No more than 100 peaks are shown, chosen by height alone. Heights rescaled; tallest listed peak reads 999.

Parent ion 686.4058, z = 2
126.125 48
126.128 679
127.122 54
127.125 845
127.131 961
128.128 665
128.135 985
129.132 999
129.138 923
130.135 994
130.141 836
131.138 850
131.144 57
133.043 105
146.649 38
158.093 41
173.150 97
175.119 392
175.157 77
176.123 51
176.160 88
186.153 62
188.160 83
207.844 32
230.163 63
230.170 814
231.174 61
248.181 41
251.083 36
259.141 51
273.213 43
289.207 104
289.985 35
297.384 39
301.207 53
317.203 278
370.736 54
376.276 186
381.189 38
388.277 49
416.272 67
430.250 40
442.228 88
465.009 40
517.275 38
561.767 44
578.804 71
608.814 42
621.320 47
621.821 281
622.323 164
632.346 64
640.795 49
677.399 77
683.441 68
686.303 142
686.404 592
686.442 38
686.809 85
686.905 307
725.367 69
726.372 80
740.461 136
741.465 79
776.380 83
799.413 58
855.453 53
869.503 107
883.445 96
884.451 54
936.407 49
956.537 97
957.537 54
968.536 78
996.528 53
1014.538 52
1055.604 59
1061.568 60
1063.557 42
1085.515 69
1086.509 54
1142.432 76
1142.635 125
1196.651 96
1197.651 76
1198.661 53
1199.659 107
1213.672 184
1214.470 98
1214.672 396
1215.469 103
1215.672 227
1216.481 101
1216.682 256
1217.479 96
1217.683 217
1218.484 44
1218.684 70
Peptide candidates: {"[TMT6plex]-SVSEGH[Carbamidomethyl]LK[TMT6plex]": "90%"}
Calculated monoisotopic mass: 1370.7924 Da; Precursor error: +3.4 ppm; Matched intensity: 70%; Backbone bonds with an ion: 7 of 7; Protein match: Glial fibrillary acidic protein (Gfap, P03995); Protein positions: 395-402
Fragment ions:
ion	m/z
y1	376.276
y3	683.441
y4	740.461
y4++	370.736
y5	869.503
y6	956.537
y7	1055.604
b1	317.203
b2	416.272
b4	632.346
b6	883.445
b6++	442.228
b7	996.528
a1	289.207
a2	388.277
a6	855.453
a7	968.536
parent-H2O++	677.399
parent++	686.404
cleaved tag	230.170
reporter	126.125
reporter	126.128
reporter	127.122
reporter	127.125
reporter	127.131
reporter	128.128
reporter	128.135
reporter	129.132
reporter	129.138
reporter	130.135
reporter	130.141
reporter	131.138
reporter	131.144
cleaved tag 13C	231.174
parent++ 13C	686.905
y4 13C	741.465
b6 13C	884.451
y6 13C	957.537

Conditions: The sample derives from Mus musculus. Sample details: material: spinal cord, Triton X-100 insoluble fraction; extract: 0.5% Triton X-100 insoluble fraction. Protease: trypsin. For these measurements the instrument was Orbitrap Fusion Lumos.